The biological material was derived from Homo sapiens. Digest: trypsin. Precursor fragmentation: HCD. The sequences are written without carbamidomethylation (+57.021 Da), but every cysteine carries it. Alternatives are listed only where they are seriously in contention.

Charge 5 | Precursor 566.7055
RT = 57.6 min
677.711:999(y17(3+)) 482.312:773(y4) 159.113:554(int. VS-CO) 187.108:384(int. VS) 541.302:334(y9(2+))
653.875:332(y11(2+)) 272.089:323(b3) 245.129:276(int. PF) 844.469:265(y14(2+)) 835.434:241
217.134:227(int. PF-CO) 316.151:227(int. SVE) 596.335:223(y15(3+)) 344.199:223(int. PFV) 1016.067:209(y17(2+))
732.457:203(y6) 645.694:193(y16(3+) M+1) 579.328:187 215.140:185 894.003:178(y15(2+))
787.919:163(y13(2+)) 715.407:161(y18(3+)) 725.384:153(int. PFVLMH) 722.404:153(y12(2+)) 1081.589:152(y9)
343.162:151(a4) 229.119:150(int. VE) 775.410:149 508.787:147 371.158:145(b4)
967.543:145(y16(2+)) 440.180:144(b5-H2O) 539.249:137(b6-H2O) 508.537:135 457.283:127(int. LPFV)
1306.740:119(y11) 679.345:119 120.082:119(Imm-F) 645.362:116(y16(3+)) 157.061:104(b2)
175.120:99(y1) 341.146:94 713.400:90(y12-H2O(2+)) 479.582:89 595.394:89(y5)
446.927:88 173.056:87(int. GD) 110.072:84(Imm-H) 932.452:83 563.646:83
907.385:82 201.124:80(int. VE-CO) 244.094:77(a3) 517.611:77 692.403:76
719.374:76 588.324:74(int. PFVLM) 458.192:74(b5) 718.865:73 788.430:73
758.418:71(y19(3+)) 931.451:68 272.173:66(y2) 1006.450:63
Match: [+42.0106]-GGDVSVELPFVLMHPKPHDHIPLPR (near certain)
Modified residues: acetylation on the N-terminus
Molecular formula: C130H201N35O34S
Monoisotopic mass: 2828.4796 Da
Explained intensity: 81%
Source protein: Beta-arrestin-2 (ARRB2, P32121)
Organism: Homo sapiens
Observed mass: 2828.491 Da